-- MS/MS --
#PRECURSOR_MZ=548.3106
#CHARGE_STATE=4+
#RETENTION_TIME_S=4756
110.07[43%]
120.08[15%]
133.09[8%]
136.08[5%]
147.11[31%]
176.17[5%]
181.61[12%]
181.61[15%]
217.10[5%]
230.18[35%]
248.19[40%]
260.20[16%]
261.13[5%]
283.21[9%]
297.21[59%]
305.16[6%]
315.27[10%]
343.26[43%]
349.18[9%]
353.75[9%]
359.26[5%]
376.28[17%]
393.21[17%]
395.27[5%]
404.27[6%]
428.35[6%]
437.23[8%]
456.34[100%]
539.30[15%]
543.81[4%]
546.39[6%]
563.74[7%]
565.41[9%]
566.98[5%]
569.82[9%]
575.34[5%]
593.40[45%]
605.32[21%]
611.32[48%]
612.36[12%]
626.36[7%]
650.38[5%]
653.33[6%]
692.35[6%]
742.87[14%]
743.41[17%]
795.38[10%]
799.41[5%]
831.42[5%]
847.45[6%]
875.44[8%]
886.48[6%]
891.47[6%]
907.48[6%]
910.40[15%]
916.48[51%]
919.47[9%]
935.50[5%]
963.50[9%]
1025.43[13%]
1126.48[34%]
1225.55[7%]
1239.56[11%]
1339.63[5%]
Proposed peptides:
#1 [TMT6plex]-IIHLTDDSFDTDVLK[TMT6plex] (strong)
Error: +6.7 ppm | Intensity explained: 40% | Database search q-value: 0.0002 | From protein: Thioredoxin 1 (trxA, P0AA27) | Location: 5-19 | Protein's organism: Escherichia coli | Observed mass: 2189.213 Da | Order not shown by the fragments: D6-L14
Interpreted peaks: b2 456.34, b3^2+ 297.21, b3 593.40, b1 343.26, imm(H) 110.07, y1 376.28, imm(F) 120.08, y11^2+ 742.87, a1 315.27, b4^2+ 353.75, a3 565.41, b5^2+ 404.27, a2 428.35, y10^2+ 692.35, y12^2+ 799.41, b5-H2O^2+ 395.27, p-H2O^4+ 543.81

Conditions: The sample was sourced from Escherichia coli. Conditions of this sample: strain: DH5-alpha; material: cell lysate digest; medium: LB broth. The sample was digested using trypsin. Note that the data were acquired on Orbitrap Fusion with HCD fragmentation.